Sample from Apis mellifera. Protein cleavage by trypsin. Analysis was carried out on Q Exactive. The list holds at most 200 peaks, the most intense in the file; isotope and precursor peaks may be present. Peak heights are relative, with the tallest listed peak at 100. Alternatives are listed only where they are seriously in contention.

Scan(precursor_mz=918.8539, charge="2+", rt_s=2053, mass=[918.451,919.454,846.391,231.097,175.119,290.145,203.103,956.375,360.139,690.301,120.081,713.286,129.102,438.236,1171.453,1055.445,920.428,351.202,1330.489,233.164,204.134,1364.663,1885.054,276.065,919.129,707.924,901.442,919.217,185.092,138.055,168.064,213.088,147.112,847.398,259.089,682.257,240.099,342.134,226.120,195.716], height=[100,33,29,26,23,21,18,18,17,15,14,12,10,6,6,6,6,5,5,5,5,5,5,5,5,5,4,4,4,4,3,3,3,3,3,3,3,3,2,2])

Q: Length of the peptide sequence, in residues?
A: Residue count: 15.

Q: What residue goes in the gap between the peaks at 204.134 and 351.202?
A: Peak-to-peak difference 147.068; matches phenylalanine (F), residue mass 147.068.

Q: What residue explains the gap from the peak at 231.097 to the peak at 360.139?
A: Delta = 129.042; match: glutamate (E) (residue mass 129.043).

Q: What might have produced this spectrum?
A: TEEFC(cam)DVNEC(cam)DSFGK (confidence 0.99)

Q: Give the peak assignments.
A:
| m/z | ion |
|---|---|
| 120.08 | immonium F |
| 129.10 | y1-H2O |
| 147.11 | y1 |
| 203.10 | a2 |
| 204.13 | y2 |
| 213.09 | b2-H2O |
| 231.10 | b2 |
| 276.07 | int C(cam)D |
| 351.20 | y3 |
| 360.14 | b3 |
| 438.24 | y4 |
| 713.29 | y6 |
| 956.38 | y8 |
| 1055.45 | y9 |
| 1330.49 | y11 |

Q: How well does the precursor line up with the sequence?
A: The m/z calculates to 918.8562, so the error is -2.5 ppm.

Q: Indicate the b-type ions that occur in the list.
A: b2 and b3.

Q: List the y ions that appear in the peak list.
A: y1, y2, y3, y4, y6, y8, y9 and y11.